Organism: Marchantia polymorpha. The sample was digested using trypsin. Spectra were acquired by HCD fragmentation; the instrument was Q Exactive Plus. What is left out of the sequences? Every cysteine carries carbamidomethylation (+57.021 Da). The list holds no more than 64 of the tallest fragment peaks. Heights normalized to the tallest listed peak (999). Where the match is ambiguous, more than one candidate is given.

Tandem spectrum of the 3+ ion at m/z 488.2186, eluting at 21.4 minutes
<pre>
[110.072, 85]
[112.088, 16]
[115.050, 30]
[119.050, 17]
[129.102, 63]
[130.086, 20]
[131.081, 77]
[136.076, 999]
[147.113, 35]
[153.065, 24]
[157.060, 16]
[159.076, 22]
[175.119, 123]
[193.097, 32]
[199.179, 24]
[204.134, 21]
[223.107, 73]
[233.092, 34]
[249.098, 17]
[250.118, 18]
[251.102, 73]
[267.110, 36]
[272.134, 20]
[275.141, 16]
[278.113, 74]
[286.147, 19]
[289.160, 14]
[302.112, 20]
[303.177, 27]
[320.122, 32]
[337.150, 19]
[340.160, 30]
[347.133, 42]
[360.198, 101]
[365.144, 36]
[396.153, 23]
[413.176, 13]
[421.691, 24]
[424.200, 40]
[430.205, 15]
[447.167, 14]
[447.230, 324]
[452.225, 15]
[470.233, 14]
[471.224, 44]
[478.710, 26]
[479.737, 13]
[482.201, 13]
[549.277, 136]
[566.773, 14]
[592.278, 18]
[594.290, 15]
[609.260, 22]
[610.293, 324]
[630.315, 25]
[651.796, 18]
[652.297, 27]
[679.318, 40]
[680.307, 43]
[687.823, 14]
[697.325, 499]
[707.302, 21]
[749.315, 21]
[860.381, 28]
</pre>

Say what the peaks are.
175.119 = y1 +R; 289.160 = y2 +N; 452.225 = y3 +Y; 549.277 = y4 +P; 275.141 = y4^2; 267.110 = b2 +EH; 609.260 = b6; 680.307 = b7 +A; 272.134 = y2-NH3; 249.098 = b2-H2O; 749.315 = b8-H2O; 110.072 = immonium H; 112.088 = immonium R-NH3; 136.076 = immonium Y

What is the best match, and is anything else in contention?
EHGEVGASM[Oxidation]PYNR (prob. 98%)
Likely co-fragmented peptide: GGYSYSGQR [z=2] - 115.050 = b2; 278.113 = b3; 303.177 = y2; 360.198 = y3; 365.144 = b4; 447.230 = y4; 610.293 = y5; 697.325 = y6